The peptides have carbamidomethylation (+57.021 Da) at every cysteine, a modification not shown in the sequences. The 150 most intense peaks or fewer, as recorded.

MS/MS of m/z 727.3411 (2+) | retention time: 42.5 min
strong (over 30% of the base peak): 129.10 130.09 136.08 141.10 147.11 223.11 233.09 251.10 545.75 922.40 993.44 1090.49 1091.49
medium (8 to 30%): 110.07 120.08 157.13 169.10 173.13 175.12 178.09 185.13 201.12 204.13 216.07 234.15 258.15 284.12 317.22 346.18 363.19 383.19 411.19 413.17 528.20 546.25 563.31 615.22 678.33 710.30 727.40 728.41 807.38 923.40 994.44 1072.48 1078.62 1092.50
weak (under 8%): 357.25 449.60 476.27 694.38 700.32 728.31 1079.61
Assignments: 136.08 = imm. Y; 1090.49 = y10; 233.09 = b2-H2O; 545.75 = y10++; 129.10 = y1-H2O; 147.11 = y1; 251.10 = b2; 1091.49 = y10 M+1; 993.44 = y9; 223.11 = a2; 922.40 = y8; 130.09 = y1-NH3; 141.10 = int. PA-CO; 546.25 = y10++ M+1; 284.12 = int. PAD; 563.31 = y5; 169.10 = int. PA; 363.19 = y3; 807.38 = y7; 528.20 = int. PADED; 413.17 = int. PADE; 994.44 = y9 M+1; 173.13 = int. SL-CO; 923.40 = y8 M+1; 346.18 = b3-H2O; 678.33 = y6; 1092.50 = y10 M+2; 615.22 = int. PADEDS; 258.15 = y2-H2O; 1072.48 = y10-H2O; 201.12 = int. SL; 476.27 = y4
Proposed sequence: YSLPADEDSLSEK
Confidence: 0.99
Runners-up: none close
Modifications: none | Elemental formula: C62H96N14O26 | Precursor error: +3.9 ppm | Bond coverage: 10 of 12 | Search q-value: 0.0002 | Source protein: Microtubule-associated protein (MAP4, A0A3Q2LJQ0) | Residues: 583-595 | Organism: Equus caballus | Measured neutral mass: 1452.668 Da

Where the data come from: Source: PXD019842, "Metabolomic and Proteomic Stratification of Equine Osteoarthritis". The sample comes from Equus caballus. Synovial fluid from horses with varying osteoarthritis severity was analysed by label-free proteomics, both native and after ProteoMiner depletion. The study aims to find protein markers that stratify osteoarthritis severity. Sample details: material: synovial fluid; extract: ProteoMiner depleted. The protein sample was treated with trypsin for digestion. MS instrument: Q Exactive.